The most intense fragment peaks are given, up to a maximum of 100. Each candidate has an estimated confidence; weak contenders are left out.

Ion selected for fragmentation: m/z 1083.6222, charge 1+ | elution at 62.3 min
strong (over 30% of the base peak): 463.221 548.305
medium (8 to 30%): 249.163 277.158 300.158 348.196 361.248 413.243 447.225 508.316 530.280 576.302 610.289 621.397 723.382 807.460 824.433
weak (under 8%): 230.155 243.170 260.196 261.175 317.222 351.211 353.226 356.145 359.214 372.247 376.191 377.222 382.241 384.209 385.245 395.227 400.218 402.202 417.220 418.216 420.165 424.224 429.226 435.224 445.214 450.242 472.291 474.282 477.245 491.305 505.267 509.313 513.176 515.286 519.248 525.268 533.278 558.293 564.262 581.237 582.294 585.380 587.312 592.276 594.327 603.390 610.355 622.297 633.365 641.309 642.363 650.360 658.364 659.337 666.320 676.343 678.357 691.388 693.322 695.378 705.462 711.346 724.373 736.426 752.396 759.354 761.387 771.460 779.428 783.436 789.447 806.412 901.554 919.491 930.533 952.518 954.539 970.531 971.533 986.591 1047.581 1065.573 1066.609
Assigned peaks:
- y2, 260.20
- y3, 361.25
- y4, 508.32
- y5, 621.40
- y6, 736.43
- y7, 807.46
- b2, 277.16
- b3, 348.20
- b4, 463.22
- b5, 576.30
- b6, 723.38
- b7, 824.43
- b8, 952.52
- y4-NH3, 491.31
- y5-H2O, 603.39
- y7-H2O, 789.45
- b4-H2O, 445.21
- b5-H2O, 558.29
- b7-H2O, 806.41
- a2, 249.16
- a4, 435.22
- a5, 548.31
- a6, 695.38
- prec-H2O, 1065.57
- prec-NH3, 1066.61
- TK internal, 230.16
- LAD internal, 300.16
- FTK-H2O internal, 359.21
- DIF internal, 376.19
- FTK internal, 377.22
- LADI internal, 413.24
- ADIF internal, 447.23
- y4 M+1, 509.31
- b6 M+1, 724.37
Match: YLADIFTKL
Posterior probability: 0.99
PTMs: none
Formula: C53H82N10O14
Theoretical neutral mass: 1082.6012 Da
Explained intensity: 64%
Bond coverage: 7 of 8
Protein: Zinc finger BED domain-containing protein 5 (ZBED5, Q49AG3)
Protein positions: 476-484

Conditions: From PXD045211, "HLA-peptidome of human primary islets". Sample source (organism): Homo sapiens. Sample details: material: pancreatic islets; clinical group: non-diabetic donor; treatment: none (untreated); extract: HLA class I-bound peptides (W6/32 immunoprecipitation). These are peptides measured without any protease digest. Measurements were performed with timsTOF SCP as the instrument.